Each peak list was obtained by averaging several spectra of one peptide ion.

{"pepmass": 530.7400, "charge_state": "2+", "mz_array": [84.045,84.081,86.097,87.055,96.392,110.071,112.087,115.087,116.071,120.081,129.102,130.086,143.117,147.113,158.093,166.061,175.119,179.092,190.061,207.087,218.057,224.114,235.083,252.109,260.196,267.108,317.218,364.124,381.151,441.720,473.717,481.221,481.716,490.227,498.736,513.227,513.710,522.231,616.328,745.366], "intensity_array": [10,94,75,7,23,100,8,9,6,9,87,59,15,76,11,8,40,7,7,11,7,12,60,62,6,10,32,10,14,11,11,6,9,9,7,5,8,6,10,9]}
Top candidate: NHETM(ox)N(deam)GIK
Conf.: almost certain, 99%
Modifications: oxidation on M5 and deamidation on N6; Theoretical neutral mass: 1059.4655 Da; Explained intensity: 79%; Bonds covered: 6 of 8; Protein: Nickel-binding periplasmic protein (nikA, P33590); Organism: Escherichia coli; Order taken from the database: T4-N6
Interpreted peaks: {"84.045": "Imm-E-H2O", "84.081": "Imm-K-NH3", "86.097": "Imm-L/I", "87.055": "a1", "110.071": "Imm-H", "129.102": "y1-H2O", "130.086": "y1-NH3", "147.113": "y1", "224.114": "a2", "235.083": "b2-NH3", "252.109": "b2", "260.196": "y2", "267.108": "internal HE", "317.218": "y3", "364.124": "b3-NH3", "381.151": "b3", "441.720": "y8-CH4SO^2", "473.717": "y8^2", "498.736": "precursor-CH4SO^2", "522.231": "precursor-NH3^2", "616.328": "y6-CH4SO", "745.366": "y7-CH4SO"}

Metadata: Species: Escherichia coli. Fragmentation | HCD.